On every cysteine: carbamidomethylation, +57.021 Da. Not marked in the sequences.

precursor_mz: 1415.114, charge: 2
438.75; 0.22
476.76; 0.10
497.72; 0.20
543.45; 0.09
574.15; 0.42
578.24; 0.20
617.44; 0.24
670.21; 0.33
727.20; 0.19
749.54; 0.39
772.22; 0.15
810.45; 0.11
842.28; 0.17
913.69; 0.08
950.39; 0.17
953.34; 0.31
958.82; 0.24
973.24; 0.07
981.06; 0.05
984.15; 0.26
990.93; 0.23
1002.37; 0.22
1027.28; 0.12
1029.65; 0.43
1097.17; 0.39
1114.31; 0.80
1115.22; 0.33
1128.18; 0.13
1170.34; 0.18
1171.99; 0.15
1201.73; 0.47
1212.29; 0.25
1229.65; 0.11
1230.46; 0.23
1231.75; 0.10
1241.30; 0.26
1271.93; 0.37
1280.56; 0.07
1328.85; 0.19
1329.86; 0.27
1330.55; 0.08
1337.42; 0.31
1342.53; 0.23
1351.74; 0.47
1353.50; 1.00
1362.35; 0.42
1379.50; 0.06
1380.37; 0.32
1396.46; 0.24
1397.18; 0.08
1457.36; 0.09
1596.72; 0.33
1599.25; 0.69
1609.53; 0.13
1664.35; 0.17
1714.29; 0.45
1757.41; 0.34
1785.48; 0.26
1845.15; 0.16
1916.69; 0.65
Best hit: FADQPASGAGAAADPFASAAAAADDDDLYS (90%)
Modified residues: none | Chemical formula: C121H173N31O48 | Explained intensity: 24% | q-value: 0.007 | Source protein: Os03g0151800 protein (Os03g0151800, A0A8J8Y500) | Order not fixed by the main ion series: F1-A11, P15-A21, D25-S30
Identified fragments: y6 (727.20), y7 (842.28), y9 (984.15), y16 (1599.25), y17 (1714.29), y18 (1785.48), b11 (973.24), b14 (1230.46), b22 (1916.69), b12-17 (1027.28), b13-18 (1097.17), b14-18 (1212.29), b16-17 (1457.36)

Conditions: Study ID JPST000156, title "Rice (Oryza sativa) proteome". This one is from Oryza sativa. The proteins were cleaved with trypsin. Instrument: LTQ Orbitrap, CID. Low-resolution MS/MS; allow 0.5 m/z on fragment masses.